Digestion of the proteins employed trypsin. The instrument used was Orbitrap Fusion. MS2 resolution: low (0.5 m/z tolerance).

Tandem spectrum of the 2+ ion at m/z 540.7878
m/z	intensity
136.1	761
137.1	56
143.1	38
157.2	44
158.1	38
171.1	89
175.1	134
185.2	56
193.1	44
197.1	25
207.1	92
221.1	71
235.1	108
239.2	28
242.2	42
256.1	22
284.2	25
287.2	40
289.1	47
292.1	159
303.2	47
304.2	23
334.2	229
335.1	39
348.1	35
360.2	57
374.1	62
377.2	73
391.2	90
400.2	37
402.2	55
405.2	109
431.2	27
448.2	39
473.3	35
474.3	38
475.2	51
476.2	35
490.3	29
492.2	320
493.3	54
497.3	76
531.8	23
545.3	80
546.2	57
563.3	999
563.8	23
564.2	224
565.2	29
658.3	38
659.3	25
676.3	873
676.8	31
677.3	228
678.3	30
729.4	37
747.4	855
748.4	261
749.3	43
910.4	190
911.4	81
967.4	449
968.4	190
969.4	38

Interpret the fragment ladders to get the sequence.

Neutral mass 1079.561 Da (precursor m/z 540.7878, 2+).

Here is the y series, read from the C-terminus and starting from water plus a proton (19.018):
y1 175.1: +156.1 = R
y2 304.2: +129.1 = E
y3 391.2: +87.0 = S
y4 492.2: +101.0 = T
y5 563.3: +71.1 = A
y6 676.3: +113.0 = L/I
y7 747.4: +71.1 = A
y8 910.4: +163.0 = Y
y9 967.4: +57.0 = G
What is left from the last y ion to MH+: 113.2 = L/I

b series read N-terminus first; origin at a proton (1.007):
b2 171.1: +170.1 = possibly A + V, or G + L/I
b3 334.2: +163.1 = Y
b4 405.2: +71.0 = A

The peptide that matches is LGYALATSER, with a calculated mass of 1079.561 Da. The steps do not tell L from I, so the letters chosen there are not shown by the ladders.

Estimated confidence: 99%
Peak annotations: 136.1 (immonium Y), 143.1 (a2), 157.2 (y1-H2O), 171.1 (b2), 175.1 (y1), 287.2 (y2-NH3), 304.2 (y2), 334.2 (b3), 377.2 (a4), 391.2 (y3), 405.2 (b4), 474.3 (y4-H2O), 490.3 (a5), 492.2 (y4), 493.3 (y4 isotope), 531.8 (prec-H2O++), 545.3 (y5-H2O), 563.3 (y5), 658.3 (y6-H2O), 676.3 (y6), 729.4 (y7-H2O), 747.4 (y7), 748.4 (y7 isotope), 910.4 (y8), 911.4 (y8 isotope), 967.4 (y9), 968.4 (y9 isotope)